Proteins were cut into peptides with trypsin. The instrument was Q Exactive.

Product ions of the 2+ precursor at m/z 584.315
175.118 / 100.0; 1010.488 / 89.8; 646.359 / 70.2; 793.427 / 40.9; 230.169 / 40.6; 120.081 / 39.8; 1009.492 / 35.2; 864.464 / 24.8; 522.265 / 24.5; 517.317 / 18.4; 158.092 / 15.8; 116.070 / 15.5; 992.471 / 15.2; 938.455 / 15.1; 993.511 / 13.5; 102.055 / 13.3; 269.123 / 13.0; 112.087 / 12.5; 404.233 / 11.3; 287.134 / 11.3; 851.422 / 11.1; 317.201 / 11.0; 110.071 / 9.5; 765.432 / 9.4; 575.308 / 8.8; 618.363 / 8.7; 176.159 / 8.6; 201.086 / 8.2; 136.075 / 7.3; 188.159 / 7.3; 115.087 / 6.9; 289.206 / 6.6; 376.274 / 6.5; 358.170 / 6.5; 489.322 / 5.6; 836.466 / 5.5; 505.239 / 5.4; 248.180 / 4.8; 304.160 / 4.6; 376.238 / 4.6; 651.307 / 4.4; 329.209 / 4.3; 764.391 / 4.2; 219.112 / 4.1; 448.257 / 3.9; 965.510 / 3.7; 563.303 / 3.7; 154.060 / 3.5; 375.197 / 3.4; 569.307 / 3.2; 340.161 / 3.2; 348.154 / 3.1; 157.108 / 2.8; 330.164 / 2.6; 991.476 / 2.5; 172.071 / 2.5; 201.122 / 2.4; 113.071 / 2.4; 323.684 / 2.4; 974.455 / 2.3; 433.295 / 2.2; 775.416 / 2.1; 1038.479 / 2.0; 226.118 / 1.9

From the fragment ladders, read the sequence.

Precursor: m/z 584.315; charge: 2+; neutral mass: 1166.615 Da.

Stepping through the y ions from the C-terminus, beginning from water plus a proton (19.018):
y1 175.118: +156.100 = R
y2 304.160: +129.042 = E
y3 375.197: +71.037 = A
y4 522.265: +147.068 = F
y5 651.307: +129.042 = E
y6 764.391: +113.084 = L/I
y7 851.422: +87.031 = S
From the final y ion to the whole peptide (MH+): 316.20 = S with the terminal +229.16

For the b series, read from the N-terminus and start from a proton (1.007):
b1 317.201: +316.194 = S with the terminal +229.16
b2 404.233: +87.032 = S
b3 517.317: +113.084 = L/I
b4 646.359: +129.042 = E
b5 793.427: +147.068 = F
b6 864.464: +71.037 = A
b7 993.511: +129.047 = E
What remains between the final b ion and the whole peptide (MH+, less water)? 156.10 = R

Assigned peptide [+229.1629]-SSLEFAER, theoretical mass 1166.613 Da. The ladders do not distinguish L from I.

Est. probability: 99%
Identified fragments:
ion	m/z
y1	175.118
b4	646.359
b5	793.427
tag ion	230.169
immonium F	120.081
b6	864.464
y4	522.265
b3	517.317
y1-NH3	158.092
b7	993.511
immonium E	102.055
immonium R-NH3	112.087
b2	404.233
y2-NH3	287.134
y7	851.422
b1	317.201
a5	765.432
precursor-H2O 2+	575.308
a4	618.363
AE internal	201.086
a1	289.206
y3-NH3	358.170
a3	489.322
a6	836.466
y4-NH3	505.239
y2	304.160
a2	376.238
y5	651.307
y6	764.391
FA internal	219.112
a7	965.510
y3	375.197
EFA internal	348.154
y1-H2O	157.108
SLE internal	330.164
SL internal	201.122
b5-H2O	775.416